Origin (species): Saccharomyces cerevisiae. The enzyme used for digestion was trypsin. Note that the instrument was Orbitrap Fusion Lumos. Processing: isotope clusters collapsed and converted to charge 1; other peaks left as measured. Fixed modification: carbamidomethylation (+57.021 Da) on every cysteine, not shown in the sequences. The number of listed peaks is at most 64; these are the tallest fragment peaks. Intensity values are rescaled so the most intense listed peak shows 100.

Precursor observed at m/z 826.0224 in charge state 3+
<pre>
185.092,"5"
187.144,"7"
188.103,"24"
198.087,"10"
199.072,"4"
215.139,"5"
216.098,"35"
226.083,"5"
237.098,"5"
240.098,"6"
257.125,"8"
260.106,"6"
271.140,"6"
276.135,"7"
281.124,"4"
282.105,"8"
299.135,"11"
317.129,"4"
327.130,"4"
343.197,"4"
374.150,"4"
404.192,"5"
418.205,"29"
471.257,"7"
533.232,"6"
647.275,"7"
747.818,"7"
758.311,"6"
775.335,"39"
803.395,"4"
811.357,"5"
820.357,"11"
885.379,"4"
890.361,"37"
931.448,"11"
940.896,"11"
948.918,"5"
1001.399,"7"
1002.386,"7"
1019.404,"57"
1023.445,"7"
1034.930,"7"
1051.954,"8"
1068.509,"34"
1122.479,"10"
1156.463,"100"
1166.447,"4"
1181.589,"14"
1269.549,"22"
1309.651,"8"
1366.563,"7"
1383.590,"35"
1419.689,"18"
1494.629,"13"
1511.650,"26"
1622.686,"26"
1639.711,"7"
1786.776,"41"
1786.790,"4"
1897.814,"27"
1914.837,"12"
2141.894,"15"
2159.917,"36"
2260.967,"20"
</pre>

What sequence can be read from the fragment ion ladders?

Precursor m/z 826.0224 at 3+ works out to 2475.045 Da neutral mass.

y fragments, read from the C-terminus, starting with one water and one proton (19.018):
y? 418.205: +399.187 = a gap (residues unknown)
y? 533.232: +115.027 = D
y? 647.275: +114.043 = N
y? 775.335: +128.060 = Q
y? 890.361: +115.026 = D
y? 1019.404: +129.043 = E
y? 1156.463: +137.059 = H
y? 1269.549: +113.086 = L/I
y? 1383.590: +114.041 = N
y? 1511.650: +128.060 = Q
y? 1639.711: +128.061 = Q
y? 1786.776: +147.065 = F
y? 1914.837: +128.061 = Q
y? 2159.917: +245.080 = maybe M + N; order not shown
y? 2260.967: +101.050 = T
What remains between the final y ion and the whole peptide (MH+)? 215.09 = maybe N + T, or Q + S; order not shown

These steps get as far as {215.09}T{245.080}QFQQNLHEDQND{399.187}, leaving the gaps open. I and L are not distinguished.

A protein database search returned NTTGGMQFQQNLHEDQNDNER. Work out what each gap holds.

NT weighs 215.091, for the gap of 215.09.
GGM weighs 245.083, for the gap of 245.080.
NER weighs 399.187, for the gap of 399.187.
Calculated mass 2475.047 Da; observed 2475.045 Da.

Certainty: 99%
What each peak is: 418.205 = y3+, 533.232 = y4+, 647.275 = y5+, 775.335 = y6+, 890.361 = y7+, 1019.404 = y8+, 1156.463 = y9+, 1269.549 = y10+, 1383.590 = y11+, 1511.650 = y12+, 1639.711 = y13+, 820.357 = y13++, 1786.776 = y14+, 1914.837 = y15+, 1023.445 = y16++, 1051.954 = y17++, 2159.917 = y18+, 2260.967 = y19+, 216.098 = b2+, 758.311 = y6-NH3+, 1001.399 = y8-H2O+, 1002.386 = y8-NH3+, 1366.563 = y11-NH3+, 1494.629 = y12-NH3+, 747.818 = y12-NH3++, 1622.686 = y13-NH3+, 811.357 = y13-H2O++, 885.379 = y14-NH3++, 1897.814 = y15-NH3+, 948.918 = y15-H2O++, 2141.894 = y18-H2O+, 1122.479 = y19-NH3++, 198.087 = b2-H2O+, 199.072 = b2-NH3+, 299.135 = b3-H2O+, 188.103 = a2+, 257.125 = internal-QQ, 260.106 = internal-MQ, 276.135 = internal-QF, 317.129 = internal-GMQ, 374.150 = internal-GGMQ, 404.192 = internal-QFQ